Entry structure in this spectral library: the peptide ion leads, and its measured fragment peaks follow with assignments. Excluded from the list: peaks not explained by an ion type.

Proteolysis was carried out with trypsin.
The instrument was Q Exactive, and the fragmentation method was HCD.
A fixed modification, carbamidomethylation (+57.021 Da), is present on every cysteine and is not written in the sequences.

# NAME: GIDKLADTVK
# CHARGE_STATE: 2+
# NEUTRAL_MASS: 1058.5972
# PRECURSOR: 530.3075
m/z  height (%)  assignment
74.061  5  Imm-T
84.081  45  Imm-K-NH3
86.097  36  Imm-L/I
88.040  3  Imm-D
101.108  2  Imm-K
129.102  77  y1-H2O
130.086  33  y1-NH3
143.118  100  a2
147.113  61  y1
171.113  25  b2
173.128  4  internal TV-CO
185.128  3  internal LA
201.123  10  internal TV
217.082  2  internal DT
229.118  3  internal ID
244.129  21  internal DK
246.181  9  y2
270.109  2  internal ADT-H2O
286.140  7  b3
288.119  3  internal ADT
347.229  16  y3
357.213  3  internal IDK
379.226  3  y7-NH3²⁺
387.188  2  internal ADTV
387.739  7  y7²⁺
401.203  3  internal LADT
428.251  3  internal DKLA
436.247  2  y8-H2O²⁺
445.253  12  y8²⁺
462.256  7  y4
501.796  2  y9²⁺
509.309  4  b5-H2O
521.300  3  parent-H2O²⁺
527.318  8  b5
533.293  21  y5
598.355  4  b6
628.367  3  y6-H2O
646.377  27  y6
713.382  8  b7
774.471  11  y7
796.419  5  b8-H2O
814.429  6  b8
871.488  2  y8-H2O
889.498  22  y8
913.495  2  b9
ID confidence: almost certain, 99%

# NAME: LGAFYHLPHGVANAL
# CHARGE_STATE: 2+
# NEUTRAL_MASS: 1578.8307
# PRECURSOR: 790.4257
m/z  height (%)  assignment
110.072  32  Imm-H
120.081  45  Imm-F
136.076  27  Imm-Y
158.092  13  internal AN-CO
171.113  47  b2
186.087  47  internal AN
203.139  15  y2
228.135  9  internal GVA
235.119  13  internal PH
242.150  60  b3
257.124  18  internal ANA
276.134  16  internal GAF
292.141  10  internal PHG
301.130  9  internal YH
361.223  33  a4
389.219  12  b4
391.211  11  internal PHGV
414.214  13  internal YHL
448.198  9  internal FYH
462.248  10  internal PHGVA
518.772  16  b9²⁺
547.283  100  b10²⁺
576.292  15  internal PHGVAN
596.818  38  b11²⁺
632.336  44  b12²⁺
661.345  24  y12-NH3²⁺
681.368  15  y7
724.875  31  b14²⁺
733.881  9  y14²⁺
734.385  10  y14²⁺ iso1
761.395  14  y8-NH3
774.429  22  a7
778.420  59  y8
802.425  70  b7
891.509  16  y9
1028.565  24  y10
1036.542  15  b9
1093.561  10  b10
1191.635  14  y11
1192.628  26  b11
ID confidence: almost certain, 99%

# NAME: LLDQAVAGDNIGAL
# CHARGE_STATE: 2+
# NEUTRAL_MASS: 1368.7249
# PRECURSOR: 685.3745
m/z  height (%)  assignment
101.071  31  Imm-Q
129.066  39  internal AG
132.102  100  y1
171.113  14  internal AV
185.128  5  y2-H2O
199.181  36  a2
200.103  7  internal QA
200.139  13  internal NI-CO
203.139  43  y2
227.175  27  b2
228.134  12  internal NI
230.077  11  internal DN
242.150  14  y3-H2O
244.093  24  internal DQ
260.160  15  y3
287.099  19  internal GDN
299.171  10  internal QAV
315.130  29  internal DQA
342.202  14  b3
343.161  6  internal DNI
357.177  12  internal LDQ
358.136  26  internal AGDN
373.245  6  y4
400.183  8  internal GDNI
414.198  17  internal DQAV
428.214  19  internal LDQA
470.261  10  b4
513.304  6  a5
524.274  7  b5-NH3
541.299  27  b5
640.367  31  b6
711.403  13  b7
730.373  5  y8
883.451  13  b9
979.484  7  b10-H2O
980.474  8  b10-NH3
997.496  38  b10
ID confidence: almost certain, 99%